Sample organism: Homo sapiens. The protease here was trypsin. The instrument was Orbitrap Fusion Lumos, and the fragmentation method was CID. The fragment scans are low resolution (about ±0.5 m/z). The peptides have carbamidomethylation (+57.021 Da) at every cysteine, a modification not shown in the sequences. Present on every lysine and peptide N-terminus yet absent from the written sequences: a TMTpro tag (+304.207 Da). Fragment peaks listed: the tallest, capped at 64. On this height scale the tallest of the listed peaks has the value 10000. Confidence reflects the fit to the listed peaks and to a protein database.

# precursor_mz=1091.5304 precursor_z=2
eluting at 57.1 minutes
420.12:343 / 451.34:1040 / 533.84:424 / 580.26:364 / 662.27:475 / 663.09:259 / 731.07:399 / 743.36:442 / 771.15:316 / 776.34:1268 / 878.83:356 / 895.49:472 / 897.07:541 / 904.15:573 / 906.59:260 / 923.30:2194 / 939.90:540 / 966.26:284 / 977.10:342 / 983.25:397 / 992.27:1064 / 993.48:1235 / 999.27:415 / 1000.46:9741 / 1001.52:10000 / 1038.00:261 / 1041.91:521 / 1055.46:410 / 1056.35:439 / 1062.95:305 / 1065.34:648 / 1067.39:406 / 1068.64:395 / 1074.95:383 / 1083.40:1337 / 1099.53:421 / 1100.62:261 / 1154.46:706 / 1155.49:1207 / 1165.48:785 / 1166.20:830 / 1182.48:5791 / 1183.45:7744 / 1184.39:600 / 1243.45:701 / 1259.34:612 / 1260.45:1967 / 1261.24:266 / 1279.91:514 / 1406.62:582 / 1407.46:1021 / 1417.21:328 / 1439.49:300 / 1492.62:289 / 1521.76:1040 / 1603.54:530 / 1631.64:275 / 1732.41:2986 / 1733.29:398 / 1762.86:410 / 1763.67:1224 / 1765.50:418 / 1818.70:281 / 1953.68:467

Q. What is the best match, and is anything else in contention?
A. DNQNFCVPCYEK
Reliability: 0.99
Could also be: none

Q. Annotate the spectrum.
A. b1 = 420.12 | y1 = 451.34 | y2 = 580.26 | b3 = 662.27 | b3 13C = 663.09 | y3 = 743.36 | b4 = 776.34 | a5 = 895.49 | b5 = 923.30 | y5 = 1000.46 | a6 = 1055.46 | b6-H2O = 1065.34 | b6 = 1083.40 | y6 = 1099.53 | y6 13C = 1100.62 | a7 = 1154.46 | b7-NH3 = 1165.48 | b7 = 1182.48 | y8 = 1406.62 | b9 = 1439.49 | y10-NH3 = 1631.64 | y11 = 1762.86

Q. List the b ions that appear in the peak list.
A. b1, b3, b4, b5, b6, b7 and b9.